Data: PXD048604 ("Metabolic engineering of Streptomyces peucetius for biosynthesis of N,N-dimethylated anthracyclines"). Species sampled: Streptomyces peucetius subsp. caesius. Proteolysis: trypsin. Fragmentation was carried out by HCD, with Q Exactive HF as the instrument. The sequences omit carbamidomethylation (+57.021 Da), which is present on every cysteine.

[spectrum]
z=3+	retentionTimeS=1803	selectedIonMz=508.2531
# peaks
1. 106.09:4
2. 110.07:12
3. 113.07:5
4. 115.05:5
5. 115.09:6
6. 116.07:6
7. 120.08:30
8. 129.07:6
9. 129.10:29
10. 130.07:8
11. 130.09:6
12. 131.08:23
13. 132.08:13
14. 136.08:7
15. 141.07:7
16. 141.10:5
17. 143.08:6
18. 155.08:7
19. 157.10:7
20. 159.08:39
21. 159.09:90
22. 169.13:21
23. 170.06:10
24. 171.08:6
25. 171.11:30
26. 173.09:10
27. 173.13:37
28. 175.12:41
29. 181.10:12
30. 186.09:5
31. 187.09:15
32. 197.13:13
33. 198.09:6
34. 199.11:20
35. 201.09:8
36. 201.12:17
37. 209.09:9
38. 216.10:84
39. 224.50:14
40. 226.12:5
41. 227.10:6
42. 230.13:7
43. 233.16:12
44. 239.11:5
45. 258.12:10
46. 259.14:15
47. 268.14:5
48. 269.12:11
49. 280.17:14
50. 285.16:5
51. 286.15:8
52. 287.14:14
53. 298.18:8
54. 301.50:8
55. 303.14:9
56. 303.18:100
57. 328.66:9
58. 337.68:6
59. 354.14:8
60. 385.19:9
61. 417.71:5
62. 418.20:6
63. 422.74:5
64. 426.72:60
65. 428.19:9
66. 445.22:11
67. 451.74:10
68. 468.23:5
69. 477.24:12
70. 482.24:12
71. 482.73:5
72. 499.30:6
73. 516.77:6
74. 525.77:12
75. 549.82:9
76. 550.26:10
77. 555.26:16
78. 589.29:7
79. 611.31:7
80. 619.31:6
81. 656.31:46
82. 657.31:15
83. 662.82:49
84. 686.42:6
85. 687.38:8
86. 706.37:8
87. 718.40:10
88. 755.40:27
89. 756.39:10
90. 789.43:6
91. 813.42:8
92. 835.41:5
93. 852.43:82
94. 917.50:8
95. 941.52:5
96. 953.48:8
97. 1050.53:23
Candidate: TGGAWPTPVTHDQR (0.99)
PTMs: none
Error: +3.3 ppm
Intensity explained: 64%
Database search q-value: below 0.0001
Source protein: SCO5717 family growth-regulating ATPase (OGH68_27025, A0ABY6ICM0)
Position in protein: 563-576
Organism: Streptomyces peucetius
Measured neutral mass: 1521.737 Da
Assigned peaks: 303.18 y2 | 159.09 imm. W | 216.10 b3 | 852.43 y7 | 426.72 y7 2+ | 656.31 y5 | 175.12 y1 | 159.08 b2 | 173.13 int. VT-CO | 171.11 int. PT-CO | 1050.53 y9 | 131.08 a2 | 169.13 int. PV-CO | 199.11 int. PT | 201.12 int. VT | 555.26 y4 | 259.14 a4 | 287.14 b4 | 197.13 int. PV | 110.07 imm. H | 181.10 int. PT-H2O | 477.24 y8 2+ | 525.77 y9 2+ | 269.12 b4-H2O | 258.12 int. AW | 550.26 int. PVTHD | 328.66 y5 2+ | 385.19 int. WPT | 354.14 int. THD | 298.18 int. TPV | 953.48 y8 | 286.15 y2-NH3 | 141.07 b2-H2O | 230.13 int. AW-CO | 129.07 int. GA | 516.77 y9-H2O 2+ | 198.09 b3-H2O | 418.20 y3 | 239.11 int. TH | 417.71 y7-H2O 2+ | 835.41 y7-NH3 | 186.09 int. GGA | 115.05 int. GG